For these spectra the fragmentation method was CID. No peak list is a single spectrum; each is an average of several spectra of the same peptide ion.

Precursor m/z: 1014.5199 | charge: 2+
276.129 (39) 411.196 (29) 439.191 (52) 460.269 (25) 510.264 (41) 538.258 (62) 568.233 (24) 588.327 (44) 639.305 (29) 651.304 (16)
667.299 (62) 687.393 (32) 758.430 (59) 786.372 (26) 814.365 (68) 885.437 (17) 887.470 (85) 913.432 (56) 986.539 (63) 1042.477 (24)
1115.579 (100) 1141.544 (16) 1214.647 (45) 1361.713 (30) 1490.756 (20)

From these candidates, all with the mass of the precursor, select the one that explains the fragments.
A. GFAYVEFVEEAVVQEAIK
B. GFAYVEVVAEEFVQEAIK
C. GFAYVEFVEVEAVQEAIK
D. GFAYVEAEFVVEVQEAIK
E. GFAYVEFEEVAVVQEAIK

Answer C: GFAYVEFVEVEAVQEAIK.

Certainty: near certain, 99%
Matched peaks:
460.269,y4
588.327,y5
687.393,y6
758.430,y7
887.470,y8
986.539,y9
1115.579,y10
1214.647,y11
1361.713,y12
1490.756,y13
276.129,b3
439.191,b4
538.258,b5
667.299,b6
814.365,b7
913.432,b8
1042.477,b9
1141.544,b10
411.196,a4
510.264,a5
639.305,a6
786.372,a7
885.437,a8